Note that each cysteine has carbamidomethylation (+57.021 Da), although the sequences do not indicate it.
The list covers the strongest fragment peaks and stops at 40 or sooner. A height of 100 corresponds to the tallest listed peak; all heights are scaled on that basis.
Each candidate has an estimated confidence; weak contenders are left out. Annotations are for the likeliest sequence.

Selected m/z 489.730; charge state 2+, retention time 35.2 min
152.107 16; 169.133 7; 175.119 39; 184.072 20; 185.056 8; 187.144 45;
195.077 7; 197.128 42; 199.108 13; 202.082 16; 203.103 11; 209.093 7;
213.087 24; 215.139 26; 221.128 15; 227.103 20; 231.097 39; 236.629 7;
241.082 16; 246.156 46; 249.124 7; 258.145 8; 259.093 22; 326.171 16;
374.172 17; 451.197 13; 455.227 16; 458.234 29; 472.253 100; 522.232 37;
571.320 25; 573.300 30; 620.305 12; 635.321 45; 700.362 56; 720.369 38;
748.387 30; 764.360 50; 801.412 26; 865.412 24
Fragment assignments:
y1 +R: 175.119
y2 +A: 246.156
y4 +PE: 472.253
y4²⁺: 236.629
y5 +T: 573.300
y6 +F: 720.369
b2 +EE: 259.093
y4-NH3: 455.227
b2-H2O: 241.082
a2: 231.097
Candidate: EEFTPEAR 98%
Formula: C42H63N11O16
Calculated monoisotopic mass: 977.4454 Da
Explained intensity: 34%
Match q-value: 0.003
Precursor neutral mass: 977.445 Da
Order not shown by the fragments: P5-E6

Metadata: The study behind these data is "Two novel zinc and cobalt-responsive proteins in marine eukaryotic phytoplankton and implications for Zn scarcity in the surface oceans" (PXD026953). The sample: organism: Thalassiosira pseudonana; strain: CCMP1335; material: whole cells; treatment: cobalt added (no zinc); time: log phase; medium: EDTA-buffered trace metal seawater medium. The proteins were cleaved with trypsin. MS/MS acquired on Q Exactive.